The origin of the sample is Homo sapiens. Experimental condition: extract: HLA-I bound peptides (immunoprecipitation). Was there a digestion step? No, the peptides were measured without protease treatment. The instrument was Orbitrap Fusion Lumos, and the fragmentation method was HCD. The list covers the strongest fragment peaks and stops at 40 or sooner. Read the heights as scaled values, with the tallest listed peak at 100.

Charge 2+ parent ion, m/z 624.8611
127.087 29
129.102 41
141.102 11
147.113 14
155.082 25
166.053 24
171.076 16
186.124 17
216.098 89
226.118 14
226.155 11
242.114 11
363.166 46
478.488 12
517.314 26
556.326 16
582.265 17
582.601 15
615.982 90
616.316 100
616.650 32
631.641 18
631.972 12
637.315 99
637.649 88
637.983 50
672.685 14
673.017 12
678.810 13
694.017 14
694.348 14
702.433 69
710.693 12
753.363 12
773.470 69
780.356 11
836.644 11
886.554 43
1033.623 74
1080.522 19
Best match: SQFLAPKAMKK
ID confidence: 0.99
Mods: none
Chemical formula: C57H97N15O14S
Precursor mass error: +1.3 ppm
Explained intensity: 37%
Bonds covered: 5 of 10
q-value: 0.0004
From protein: START domain-containing protein 10 (STARD10, Q9Y365)
Location: 204-214
Observed mass: 1247.708 Da
Order not fixed by the main ion series: S1-Q2, P6-K10
What each peak is: 216.098: b2; 1033.623: y9; 702.433: y6; 773.470: y7; 363.166: b3; 886.554: y8; 129.102: y1-H2O; 517.314: y9^2; 556.326: int. PKAMK; 147.113: y1